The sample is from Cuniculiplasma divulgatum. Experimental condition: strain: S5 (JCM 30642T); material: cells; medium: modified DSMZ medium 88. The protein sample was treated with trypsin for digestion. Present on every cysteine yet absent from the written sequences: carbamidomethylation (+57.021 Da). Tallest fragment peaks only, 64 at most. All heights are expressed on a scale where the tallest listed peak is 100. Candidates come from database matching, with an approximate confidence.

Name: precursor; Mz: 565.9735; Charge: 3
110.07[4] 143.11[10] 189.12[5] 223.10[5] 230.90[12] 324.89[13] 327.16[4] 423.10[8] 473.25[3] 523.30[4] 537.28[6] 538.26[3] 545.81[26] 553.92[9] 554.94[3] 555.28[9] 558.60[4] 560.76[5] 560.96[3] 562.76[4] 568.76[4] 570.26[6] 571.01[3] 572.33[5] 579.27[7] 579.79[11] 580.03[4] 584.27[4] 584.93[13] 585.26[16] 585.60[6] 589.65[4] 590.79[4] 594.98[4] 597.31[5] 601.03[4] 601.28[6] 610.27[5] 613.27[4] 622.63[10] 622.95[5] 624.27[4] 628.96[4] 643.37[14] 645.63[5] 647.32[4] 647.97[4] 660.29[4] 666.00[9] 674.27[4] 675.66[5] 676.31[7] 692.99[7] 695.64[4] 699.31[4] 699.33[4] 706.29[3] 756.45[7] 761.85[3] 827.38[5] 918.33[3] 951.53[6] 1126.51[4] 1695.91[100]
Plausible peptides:
1. DKEDIPEIIAFLHR: 0.90
PTMs: none; Error: -0.3 ppm; Intensity explained: 28%; Bond coverage: 5 of 13; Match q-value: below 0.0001; Residues the ladder does not order: D1-I5, P6-E7, F11-R14
Matched peaks: 572.33 = y4; 643.37 = y5; 756.45 = y6; 601.28 = b5; 827.38 = b7; 1695.91 = precursor